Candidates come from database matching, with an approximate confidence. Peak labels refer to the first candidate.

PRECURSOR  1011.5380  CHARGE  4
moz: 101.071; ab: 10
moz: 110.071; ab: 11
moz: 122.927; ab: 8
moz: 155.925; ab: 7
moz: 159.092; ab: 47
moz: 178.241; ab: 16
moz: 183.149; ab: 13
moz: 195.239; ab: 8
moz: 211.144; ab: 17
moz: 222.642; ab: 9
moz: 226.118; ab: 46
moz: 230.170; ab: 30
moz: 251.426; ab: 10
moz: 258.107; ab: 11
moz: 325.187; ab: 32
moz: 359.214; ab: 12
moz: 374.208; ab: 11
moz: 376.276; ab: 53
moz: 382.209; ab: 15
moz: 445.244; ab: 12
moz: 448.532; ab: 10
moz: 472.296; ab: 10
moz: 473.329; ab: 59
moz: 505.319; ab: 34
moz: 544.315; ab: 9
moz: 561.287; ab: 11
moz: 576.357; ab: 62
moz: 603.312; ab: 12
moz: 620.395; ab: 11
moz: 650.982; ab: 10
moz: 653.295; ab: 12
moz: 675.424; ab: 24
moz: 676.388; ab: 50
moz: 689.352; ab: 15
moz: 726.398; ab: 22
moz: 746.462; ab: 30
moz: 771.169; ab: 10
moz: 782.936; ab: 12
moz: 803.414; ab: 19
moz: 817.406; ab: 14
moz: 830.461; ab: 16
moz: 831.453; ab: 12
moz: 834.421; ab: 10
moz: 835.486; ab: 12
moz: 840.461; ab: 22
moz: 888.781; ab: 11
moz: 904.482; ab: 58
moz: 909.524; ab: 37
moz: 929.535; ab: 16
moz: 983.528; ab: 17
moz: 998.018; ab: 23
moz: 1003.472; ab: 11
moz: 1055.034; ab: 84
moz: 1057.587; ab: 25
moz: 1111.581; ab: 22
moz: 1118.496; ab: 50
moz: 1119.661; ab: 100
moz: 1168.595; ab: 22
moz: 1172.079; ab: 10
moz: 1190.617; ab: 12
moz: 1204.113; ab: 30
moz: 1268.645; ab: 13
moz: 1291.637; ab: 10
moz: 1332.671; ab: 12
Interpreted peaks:
ion	m/z
y1	376.276
y2	505.319
y3	576.357
y4	675.424
y5	746.462
y6	909.524
y8	1119.661
b1	359.214
b2	472.296
b4	676.388
b6	830.461
b7	929.535
b8	1057.587
b12^2	726.398
b13^2	782.936
b15^2	904.482
b17^2	1055.034
b18^2	1111.581
b19^2	1168.595
b20^2	1204.113
b22^2	1332.671
b14-NH3^2	831.453
internal-PI-CO	183.149
internal-PI	211.144
internal-QE	258.107
internal-PIY	374.208
internal-PGVQ	382.209
internal-PIYA	445.244
internal-PIYAV	544.315
immonium Q	101.071
immonium H	110.071
immonium W	159.092
intact tag	230.170
Best candidate: [TMT6plex]-ELGFPGVQIGSHINEWDLNAQELFPIYAVAEK[TMT6plex] (confidence 99%)
Modifications: a TMT 6/10/11-plex tag on the N-terminus and a TMT 6/10/11-plex tag on K32
Chemical formula: C182[13C]8H286N42[15N]2O53
Error: -0.4 ppm
Explained intensity: 64%
Bond coverage: 21 of 31
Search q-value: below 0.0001
Organism: Felis catus
Order taken from the database: G3-F4, P5-G6, I9-H12, N14-E15, W16-D17, Q21-E22, L23-F24, P25-I26

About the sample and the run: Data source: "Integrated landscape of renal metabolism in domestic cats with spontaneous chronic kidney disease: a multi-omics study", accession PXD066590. The sample under study is from Felis catus. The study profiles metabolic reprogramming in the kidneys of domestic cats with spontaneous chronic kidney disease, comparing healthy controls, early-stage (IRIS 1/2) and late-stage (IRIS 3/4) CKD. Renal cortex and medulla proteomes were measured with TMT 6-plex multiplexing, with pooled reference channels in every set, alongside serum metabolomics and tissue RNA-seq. Peptides were produced with trypsin as the protease. These spectra were measured on Orbitrap Fusion Lumos.